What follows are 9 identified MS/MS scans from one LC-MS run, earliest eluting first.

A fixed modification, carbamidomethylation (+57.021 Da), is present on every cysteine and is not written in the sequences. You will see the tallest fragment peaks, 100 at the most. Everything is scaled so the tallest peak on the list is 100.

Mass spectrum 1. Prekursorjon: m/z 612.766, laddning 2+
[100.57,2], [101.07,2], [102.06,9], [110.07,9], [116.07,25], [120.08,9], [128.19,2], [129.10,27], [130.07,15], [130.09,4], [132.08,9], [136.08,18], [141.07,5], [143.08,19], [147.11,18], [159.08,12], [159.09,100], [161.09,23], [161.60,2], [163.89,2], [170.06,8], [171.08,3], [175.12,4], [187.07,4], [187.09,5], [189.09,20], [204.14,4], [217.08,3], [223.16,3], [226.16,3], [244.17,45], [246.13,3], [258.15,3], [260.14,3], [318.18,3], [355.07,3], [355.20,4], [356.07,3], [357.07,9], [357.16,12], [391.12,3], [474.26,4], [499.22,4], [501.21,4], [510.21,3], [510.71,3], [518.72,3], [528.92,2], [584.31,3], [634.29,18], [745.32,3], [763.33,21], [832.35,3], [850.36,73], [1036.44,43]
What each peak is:
| m/z | ion |
|---|---|
| 147.11 | y1 +K |
| 244.17 | y2 +P |
| 474.26 | y4 +TE |
| 634.29 | y5 +C |
| 763.33 | y6 +E |
| 850.36 | y7 +S |
| 1036.44 | y8 +W |
| 518.72 | y8++ |
| 189.09 | b2 +ST |
| 129.10 | y1-H2O |
| 130.09 | y1-NH3 |
| 226.16 | y2-H2O |
| 355.20 | y3-H2O |
| 745.32 | y6-H2O |
| 832.35 | y7-H2O |
| 510.21 | y8-NH3++ |
| 171.08 | b2-H2O |
| 357.16 | b3-H2O |
| 161.09 | a2 |
| 217.08 | int. SE |
| 102.06 | Imm-E |
| 159.09 | Imm-W |
| 510.71 | y8-NH3++ iso1 |
Top hit: STWSECTEPK [0.99]
PTMs: only the fixed ones; Elemental formula: C51H77N13O20S; Explained intensity: 69%; Protein match: Transmembrane 4 L6 family member 1 (TM4SF1, P30408); Taxon: Homo sapiens; Measured neutral mass: 1223.517 Da

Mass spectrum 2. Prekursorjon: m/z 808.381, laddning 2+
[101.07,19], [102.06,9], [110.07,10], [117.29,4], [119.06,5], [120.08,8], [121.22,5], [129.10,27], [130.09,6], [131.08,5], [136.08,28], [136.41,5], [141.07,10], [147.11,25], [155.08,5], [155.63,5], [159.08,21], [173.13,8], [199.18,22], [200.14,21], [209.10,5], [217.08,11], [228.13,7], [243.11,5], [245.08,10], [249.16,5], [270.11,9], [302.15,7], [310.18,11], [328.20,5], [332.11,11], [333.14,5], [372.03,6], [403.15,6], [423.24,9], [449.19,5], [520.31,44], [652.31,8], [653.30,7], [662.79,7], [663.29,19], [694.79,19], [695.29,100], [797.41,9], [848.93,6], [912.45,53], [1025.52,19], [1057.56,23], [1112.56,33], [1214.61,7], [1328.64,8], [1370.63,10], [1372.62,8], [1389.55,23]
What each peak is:
| m/z | ion |
|---|---|
| 147.11 | y1 +K |
| 310.18 | y2 +Y |
| 520.31 | y4 +PL |
| 912.45 | y7 +DYN |
| 1025.52 | y8 +I |
| 1112.56 | y9 +S |
| 1328.64 | y11 +DT |
| 159.08 | b2 +AS |
| 403.15 | b4 +ED |
| 129.10 | y1-H2O |
| 130.09 | y1-NH3 |
| 141.07 | b2-H2O |
| 270.11 | b3-H2O |
| 131.08 | a2 |
| 332.11 | int. SED |
| 102.06 | Imm-E |
| 136.08 | Imm-Y |
Top hit: ASEDTSIDYNPLYK [0.99]
PTMs: none; Elemental formula: C71H106N16O27; Explained intensity: 42%; Protein match: Probable ATP-dependent RNA helicase DDX23 (DDX23, Q9BUQ8); Taxon: Homo sapiens; Measured neutral mass: 1614.747 Da

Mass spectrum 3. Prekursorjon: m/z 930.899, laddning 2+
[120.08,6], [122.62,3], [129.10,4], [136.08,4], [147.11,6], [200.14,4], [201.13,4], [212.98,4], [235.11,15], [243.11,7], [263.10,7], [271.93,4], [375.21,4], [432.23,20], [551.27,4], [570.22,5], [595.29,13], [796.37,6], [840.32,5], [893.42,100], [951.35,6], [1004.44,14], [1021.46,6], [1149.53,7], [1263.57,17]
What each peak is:
| m/z | ion |
|---|---|
| 147.11 | y1 +K |
| 375.21 | y3 +PM |
| 432.23 | y4 +G |
| 595.29 | y5 +Y |
| 796.37 | y7 +SN |
| 893.42 | y8 +P |
| 1021.46 | y9 +Q |
| 1149.53 | y10 +Q |
| 1263.57 | y11 +N |
| 263.10 | b2 +DF |
| 840.32 | b7 |
| 129.10 | y1-H2O |
| 1004.44 | y9-NH3 |
| 951.35 | b8-NH3 |
| 235.11 | a2 |
| 243.11 | int. NQ |
| 120.08 | Imm-F |
| 136.08 | Imm-Y |
Top hit: DFGN(+0.98)YNQQPSNYGPMK [0.90]; else DFGNYN(+0.98)QQPSNYGPMK [0.05]
PTMs: deamidation on N4; Elemental formula: C81H113N21O28S; Explained intensity: 90%; Protein match: Heterogeneous nuclear ribonucleoproteins A2/B1 (HNRNPA2B1, P22626); Taxon: Homo sapiens; Measured neutral mass: 1859.783 Da

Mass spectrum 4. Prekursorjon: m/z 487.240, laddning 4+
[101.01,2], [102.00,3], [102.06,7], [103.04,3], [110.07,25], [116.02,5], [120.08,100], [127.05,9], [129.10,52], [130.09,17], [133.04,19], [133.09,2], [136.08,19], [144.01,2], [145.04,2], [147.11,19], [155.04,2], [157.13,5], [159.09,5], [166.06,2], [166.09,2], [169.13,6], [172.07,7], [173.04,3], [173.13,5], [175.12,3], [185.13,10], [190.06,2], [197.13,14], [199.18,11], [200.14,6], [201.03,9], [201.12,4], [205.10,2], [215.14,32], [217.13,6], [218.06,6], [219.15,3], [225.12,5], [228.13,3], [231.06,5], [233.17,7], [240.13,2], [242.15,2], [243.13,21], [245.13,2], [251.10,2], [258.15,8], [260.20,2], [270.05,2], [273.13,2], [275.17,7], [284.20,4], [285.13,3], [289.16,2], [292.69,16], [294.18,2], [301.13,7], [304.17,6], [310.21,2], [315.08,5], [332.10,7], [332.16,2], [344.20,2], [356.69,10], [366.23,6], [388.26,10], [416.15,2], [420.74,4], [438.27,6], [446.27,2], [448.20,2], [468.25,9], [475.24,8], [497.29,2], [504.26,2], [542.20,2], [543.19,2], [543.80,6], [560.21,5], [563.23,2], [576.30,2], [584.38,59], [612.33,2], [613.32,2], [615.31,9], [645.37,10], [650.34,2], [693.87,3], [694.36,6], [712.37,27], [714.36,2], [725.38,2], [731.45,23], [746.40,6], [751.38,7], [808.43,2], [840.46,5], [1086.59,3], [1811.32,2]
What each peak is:
| m/z | ion |
|---|---|
| 147.11 | y1 +K |
| 294.18 | y2 +F |
| 468.25 | y4 +SS |
| 615.31 | y5 +F |
| 712.37 | y6 +P |
| 356.69 | y6++ |
| 840.46 | y7 +K |
| 420.74 | y7++ |
| 1086.59 | y9 +FV |
| 543.80 | y9++ |
| 612.33 | y10++ +H |
| 693.87 | y11++ +Y |
| 751.38 | y12++ +D |
| 218.06 | b2 +CG |
| 332.10 | b3 +N |
| 560.21 | b5 +LD |
| 129.10 | y1-H2O |
| 130.09 | y1-NH3 |
| 694.36 | y6-H2O |
| 315.08 | b3-NH3 |
| 542.20 | b5-H2O |
| 543.19 | b5-NH3 |
| 133.04 | a1 |
| 190.06 | a2 |
| 332.16 | int. PFS |
| 416.15 | int. DYH |
| 448.20 | int. YHF |
| 563.23 | int. DYHF |
| 110.07 | Imm-H |
| 120.08 | Imm-F |
| 136.08 | Imm-Y |
Top hit: CGNLDYHFVKPFSSFK [0.99]
PTMs: only the fixed ones; Elemental formula: C91H128N22O24S; Explained intensity: 47%; Protein match: Headcase protein homolog (HECA, Q9UBI9); Taxon: Homo sapiens; Measured neutral mass: 1944.931 Da

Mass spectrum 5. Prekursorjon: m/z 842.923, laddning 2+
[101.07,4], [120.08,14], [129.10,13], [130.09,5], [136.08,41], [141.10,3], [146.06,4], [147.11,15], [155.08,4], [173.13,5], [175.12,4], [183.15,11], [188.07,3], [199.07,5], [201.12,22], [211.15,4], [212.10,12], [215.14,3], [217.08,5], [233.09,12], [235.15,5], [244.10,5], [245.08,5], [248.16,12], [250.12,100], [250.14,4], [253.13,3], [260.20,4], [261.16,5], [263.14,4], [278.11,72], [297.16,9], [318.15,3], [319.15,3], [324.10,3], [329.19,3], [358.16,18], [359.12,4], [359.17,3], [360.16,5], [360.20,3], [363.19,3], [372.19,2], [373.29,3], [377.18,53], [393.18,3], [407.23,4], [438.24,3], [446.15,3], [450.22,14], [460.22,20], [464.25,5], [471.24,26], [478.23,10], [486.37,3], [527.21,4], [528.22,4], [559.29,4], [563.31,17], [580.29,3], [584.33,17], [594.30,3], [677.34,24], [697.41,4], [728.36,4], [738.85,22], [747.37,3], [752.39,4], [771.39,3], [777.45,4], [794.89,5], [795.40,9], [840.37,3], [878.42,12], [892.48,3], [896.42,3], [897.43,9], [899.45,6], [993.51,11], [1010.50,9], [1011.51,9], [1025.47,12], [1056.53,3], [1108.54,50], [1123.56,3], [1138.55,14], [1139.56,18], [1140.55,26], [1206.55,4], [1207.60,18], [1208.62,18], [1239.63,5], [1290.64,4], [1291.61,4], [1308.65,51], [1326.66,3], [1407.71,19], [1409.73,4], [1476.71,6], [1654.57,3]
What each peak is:
| m/z | ion |
|---|---|
| 147.11 | y1 +K |
| 248.16 | y2 +T |
| 363.19 | y3 +D |
| 450.22 | y4 +S |
| 563.31 | y5 +L |
| 777.45 | y7 +TL |
| 993.51 | y9 +TD |
| 1108.54 | y10 +D |
| 1207.60 | y11 +V |
| 1308.65 | y12 +T |
| 1407.71 | y13 +V |
| 278.11 | b2 +NY |
| 377.18 | b3 +V |
| 478.23 | b4 +T |
| 129.10 | y1-H2O |
| 130.09 | y1-NH3 |
| 1290.64 | y12-H2O |
| 1291.61 | y12-NH3 |
| 359.17 | b3-H2O |
| 360.16 | b3-NH3 |
| 460.22 | b4-H2O |
| 559.29 | b5-H2O |
| 250.12 | a2 |
| 173.13 | int. VT-CO |
| 199.07 | int. DT-H2O |
| 201.12 | int. VT |
| 215.14 | int. TL |
| 217.08 | int. DT |
| 235.15 | int. YV-CO |
| 263.14 | int. YV |
| 136.08 | Imm-Y |
Top hit: NYVTVDTDTLLSDTK [0.99]
PTMs: none; Elemental formula: C72H117N17O29; Explained intensity: 55%; Protein match: Importin-7 (IPO7, O95373); Taxon: Homo sapiens; Measured neutral mass: 1683.831 Da

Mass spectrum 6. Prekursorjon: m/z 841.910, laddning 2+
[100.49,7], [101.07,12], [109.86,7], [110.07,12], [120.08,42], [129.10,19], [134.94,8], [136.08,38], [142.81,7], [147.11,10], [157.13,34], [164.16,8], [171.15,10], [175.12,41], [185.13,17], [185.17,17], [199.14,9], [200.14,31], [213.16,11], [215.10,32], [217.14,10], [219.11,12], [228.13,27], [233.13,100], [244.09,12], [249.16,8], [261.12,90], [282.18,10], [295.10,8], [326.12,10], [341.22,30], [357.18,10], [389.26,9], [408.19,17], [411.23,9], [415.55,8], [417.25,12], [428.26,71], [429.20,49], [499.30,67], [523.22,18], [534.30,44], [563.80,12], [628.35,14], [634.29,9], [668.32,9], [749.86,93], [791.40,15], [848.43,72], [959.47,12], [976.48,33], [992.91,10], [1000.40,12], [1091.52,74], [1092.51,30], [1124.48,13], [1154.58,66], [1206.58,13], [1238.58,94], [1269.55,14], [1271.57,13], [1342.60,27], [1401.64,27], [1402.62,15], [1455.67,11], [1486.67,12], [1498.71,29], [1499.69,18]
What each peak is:
| m/z | ion |
|---|---|
| 175.12 | y1 +R |
| 428.26 | y4 +PGV |
| 499.30 | y5 +A |
| 628.35 | y6 +E |
| 791.40 | y7 +Y |
| 848.43 | y8 +G |
| 976.48 | y9 +Q |
| 1091.52 | y10 +D |
| 1238.58 | y11 +F |
| 1401.64 | y12 +Y |
| 1498.71 | y13 +P |
| 749.86 | y13++ |
| 185.13 | b2 +AL |
| 282.18 | b3 +P |
| 411.23 | y4-NH3 |
| 959.47 | y9-NH3 |
| 157.13 | a2 |
| 233.13 | int. PY-CO |
| 244.09 | int. DQ |
| 261.12 | int. PY |
| 408.19 | int. PYF |
| 523.22 | int. PYFD |
| 101.07 | Imm-Q |
| 120.08 | Imm-F |
| 136.08 | Imm-Y |
Top hit: ALPYFDQGYEAPGVR [0.90]
PTMs: none; Elemental formula: C78H111N19O23; Explained intensity: 59%; Protein match: Pre-mRNA-splicing factor SPF27 (BCAS2, O75934); Taxon: Homo sapiens; Measured neutral mass: 1681.805 Da
Further peaks fit a co-eluting peptide: NLIAFSEDGSDPYVR (2+, m/z 841.91): b2 228.13, b3 341.22, y4 534.30, y10 1124.48, y12 1342.60, y13 1455.67

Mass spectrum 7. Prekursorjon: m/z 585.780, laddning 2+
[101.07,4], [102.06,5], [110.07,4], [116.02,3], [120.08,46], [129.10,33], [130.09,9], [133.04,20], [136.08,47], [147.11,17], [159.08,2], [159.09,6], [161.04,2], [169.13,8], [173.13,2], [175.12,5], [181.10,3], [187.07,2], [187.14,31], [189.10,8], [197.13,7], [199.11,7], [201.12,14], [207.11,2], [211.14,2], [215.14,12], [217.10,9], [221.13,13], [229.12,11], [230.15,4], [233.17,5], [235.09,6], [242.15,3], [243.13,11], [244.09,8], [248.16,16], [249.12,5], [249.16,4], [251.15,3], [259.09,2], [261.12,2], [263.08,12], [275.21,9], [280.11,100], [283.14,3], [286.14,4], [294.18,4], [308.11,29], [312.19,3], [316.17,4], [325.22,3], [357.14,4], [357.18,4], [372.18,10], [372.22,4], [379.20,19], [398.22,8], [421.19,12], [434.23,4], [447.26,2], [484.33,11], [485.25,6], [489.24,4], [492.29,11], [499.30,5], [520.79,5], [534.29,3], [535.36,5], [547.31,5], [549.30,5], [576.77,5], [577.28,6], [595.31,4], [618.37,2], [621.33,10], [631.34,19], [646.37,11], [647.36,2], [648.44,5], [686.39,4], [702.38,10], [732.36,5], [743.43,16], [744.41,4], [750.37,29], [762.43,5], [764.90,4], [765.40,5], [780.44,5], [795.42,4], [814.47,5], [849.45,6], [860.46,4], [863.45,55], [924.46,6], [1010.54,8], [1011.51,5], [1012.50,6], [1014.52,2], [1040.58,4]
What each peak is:
| m/z | ion |
|---|---|
| 147.11 | y1 +K |
| 248.16 | y2 +T |
| 379.20 | y3 +M |
| 492.29 | y4 +I |
| 621.33 | y5 +E |
| 750.37 | y6 +E |
| 863.45 | y7 +L |
| 308.11 | b2 +CF |
| 421.19 | b3 +L |
| 129.10 | y1-H2O |
| 130.09 | y1-NH3 |
| 230.15 | y2-H2O |
| 732.36 | y6-H2O |
| 133.04 | a1 |
| 280.11 | a2 |
| 576.77 | p-H2O++ |
| 215.14 | int. LE-CO |
| 243.13 | int. LE |
| 259.09 | int. EE |
| 372.18 | int. LEE |
| 102.06 | Imm-E |
| 120.08 | Imm-F |
| 577.28 | p-H2O++ iso1 |
Top hit: CFLEEIMTK [0.99]
PTMs: only the fixed ones; Elemental formula: C51H83N11O16S2; Explained intensity: 49%; Protein match: Inosine-5'-monophosphate dehydrogenase 2 (IMPDH2, P12268); Taxon: Homo sapiens; Measured neutral mass: 1169.545 Da

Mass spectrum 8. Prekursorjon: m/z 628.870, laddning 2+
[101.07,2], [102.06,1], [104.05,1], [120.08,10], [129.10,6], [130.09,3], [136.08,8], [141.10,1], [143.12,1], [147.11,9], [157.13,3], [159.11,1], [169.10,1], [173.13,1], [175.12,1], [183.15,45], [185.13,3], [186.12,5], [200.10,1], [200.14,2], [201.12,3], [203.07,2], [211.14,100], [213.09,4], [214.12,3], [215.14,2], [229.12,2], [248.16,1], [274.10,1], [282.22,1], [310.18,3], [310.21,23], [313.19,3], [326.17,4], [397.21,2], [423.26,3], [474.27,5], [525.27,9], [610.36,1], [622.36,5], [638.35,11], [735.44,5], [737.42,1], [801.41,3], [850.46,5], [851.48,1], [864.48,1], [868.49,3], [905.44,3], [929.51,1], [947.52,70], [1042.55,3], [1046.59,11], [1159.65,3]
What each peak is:
| m/z | ion |
|---|---|
| 147.11 | y1 +K |
| 310.18 | y2 +Y |
| 423.26 | y3 +I |
| 622.36 | y5 +AQ |
| 735.44 | y6 +I |
| 850.46 | y7 +D |
| 947.52 | y8 +P |
| 474.27 | y8++ |
| 1046.59 | y9 +V |
| 211.14 | b2 +PL |
| 310.21 | b3 +V |
| 129.10 | y1-H2O |
| 130.09 | y1-NH3 |
| 929.51 | y8-H2O |
| 183.15 | a2 |
| 282.22 | a3 |
| 157.13 | int. IA-CO |
| 185.13 | int. IA |
| 200.10 | int. AQ |
| 201.12 | int. DI-CO |
| 213.09 | int. PD |
| 229.12 | int. DI |
| 313.19 | int. IAQ |
| 326.17 | int. PDI |
| 397.21 | int. PDIA |
| 525.27 | int. PDIAQ |
| 638.35 | int. PDIAQI |
| 101.07 | Imm-Q |
| 136.08 | Imm-Y |
Top hit: PLVPDIAQIYK [0.99]
PTMs: none; Elemental formula: C60H97N13O16; Explained intensity: 86%; Protein match: Ubiquitin-conjugating enzyme E2 D1 (UBE2D1, P51668); Taxon: Homo sapiens; Measured neutral mass: 1255.725 Da

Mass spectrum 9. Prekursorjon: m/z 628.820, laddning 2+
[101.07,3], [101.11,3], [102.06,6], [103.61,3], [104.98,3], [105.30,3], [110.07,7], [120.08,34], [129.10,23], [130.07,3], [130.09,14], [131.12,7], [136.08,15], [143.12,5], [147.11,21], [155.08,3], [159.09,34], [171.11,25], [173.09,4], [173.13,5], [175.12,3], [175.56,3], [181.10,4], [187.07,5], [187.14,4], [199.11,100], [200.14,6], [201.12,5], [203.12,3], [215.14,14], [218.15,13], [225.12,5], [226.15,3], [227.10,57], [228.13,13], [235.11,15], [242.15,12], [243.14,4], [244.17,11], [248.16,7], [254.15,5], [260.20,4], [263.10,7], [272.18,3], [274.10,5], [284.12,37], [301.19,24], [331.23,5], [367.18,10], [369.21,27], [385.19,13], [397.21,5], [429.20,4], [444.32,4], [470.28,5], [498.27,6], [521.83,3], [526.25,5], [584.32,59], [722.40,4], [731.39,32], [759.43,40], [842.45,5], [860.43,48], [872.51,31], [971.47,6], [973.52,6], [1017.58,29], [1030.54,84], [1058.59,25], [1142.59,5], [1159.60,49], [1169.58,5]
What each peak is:
| m/z | ion |
|---|---|
| 147.11 | y1 +K |
| 244.17 | y2 +P |
| 301.19 | y3 +G |
| 584.32 | y5 +PW |
| 731.39 | y6 +F |
| 860.43 | y7 +E |
| 973.52 | y8 +L |
| 1030.54 | y9 +G |
| 227.10 | b2 +PE |
| 284.12 | b3 +G |
| 397.21 | b4 +L |
| 526.25 | b5 +E |
| 129.10 | y1-H2O |
| 130.09 | y1-NH3 |
| 226.15 | y2-H2O |
| 199.11 | a2 |
| 369.21 | a4 |
| 143.12 | int. GL-CO |
| 155.08 | int. GP |
| 171.11 | int. GL |
| 187.07 | int. EG |
| 215.14 | int. LE-CO |
| 225.12 | int. LE-H2O |
| 243.14 | int. LE |
| 429.20 | int. EGLE |
| 101.11 | Imm-K |
| 102.06 | Imm-E |
| 120.08 | Imm-F |
| 159.09 | Imm-W |
Top hit: PEGLEFPWGPK [0.99]
PTMs: none; Elemental formula: C61H85N13O16; Explained intensity: 63%; Protein match: Nucleoredoxin (NXN, Q6DKJ4); Taxon: Homo sapiens; Measured neutral mass: 1255.625 Da

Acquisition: Taxon: Homo sapiens. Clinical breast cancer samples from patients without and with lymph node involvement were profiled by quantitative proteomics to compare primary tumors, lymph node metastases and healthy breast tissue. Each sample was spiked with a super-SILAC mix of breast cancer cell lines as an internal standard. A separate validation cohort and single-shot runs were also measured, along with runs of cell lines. Sample details: material: cell line. The fragmentation method was HCD.